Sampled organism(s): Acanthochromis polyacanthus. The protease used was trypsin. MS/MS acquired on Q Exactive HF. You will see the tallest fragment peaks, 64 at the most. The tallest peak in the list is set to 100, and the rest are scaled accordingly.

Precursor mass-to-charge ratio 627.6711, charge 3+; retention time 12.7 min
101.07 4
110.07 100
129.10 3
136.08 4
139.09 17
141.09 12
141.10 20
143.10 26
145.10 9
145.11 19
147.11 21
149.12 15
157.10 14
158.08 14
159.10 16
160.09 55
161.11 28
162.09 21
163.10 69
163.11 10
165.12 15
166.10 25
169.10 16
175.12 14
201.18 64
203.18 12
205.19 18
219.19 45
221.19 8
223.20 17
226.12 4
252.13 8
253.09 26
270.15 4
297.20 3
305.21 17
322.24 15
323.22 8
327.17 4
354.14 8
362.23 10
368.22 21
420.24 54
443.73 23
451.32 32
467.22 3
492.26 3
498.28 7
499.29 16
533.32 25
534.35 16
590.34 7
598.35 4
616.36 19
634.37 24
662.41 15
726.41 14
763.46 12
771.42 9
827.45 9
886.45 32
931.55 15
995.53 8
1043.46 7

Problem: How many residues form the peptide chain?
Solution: Peptide length = 12 residues.

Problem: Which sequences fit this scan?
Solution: (+304.21)-DITHDPATGAM(+15.99)K(+304.21) (prob. 0.99)

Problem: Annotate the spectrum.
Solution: imm(H) at 110.07, int. PAT-H2O at 252.13, int. PAT at 270.15, whole tag at 305.21, int. PATG at 327.17, int. THD at 354.14, b1 at 420.24, b5^2 at 443.73, y1 at 451.32, int. ITHD at 467.22, b6^2 at 492.26, y7^2 at 498.28, b2 at 533.32, y2-CH4SO at 534.35, y2 at 598.35, b3-H2O at 616.36, b3 at 634.37, y4-CH4SO at 662.41, y4 at 726.41, y5-CH4SO at 763.46, b4 at 771.42, y5 at 827.45, b5 at 886.45, y7-CH4SO at 931.55, y7 at 995.53

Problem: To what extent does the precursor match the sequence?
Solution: m/z calculated: 627.6714. Resulting error: -0.5 ppm.

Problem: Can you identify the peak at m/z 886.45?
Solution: m/z 886.45 = b5; the first 5 residues (DITHD), charge 1+.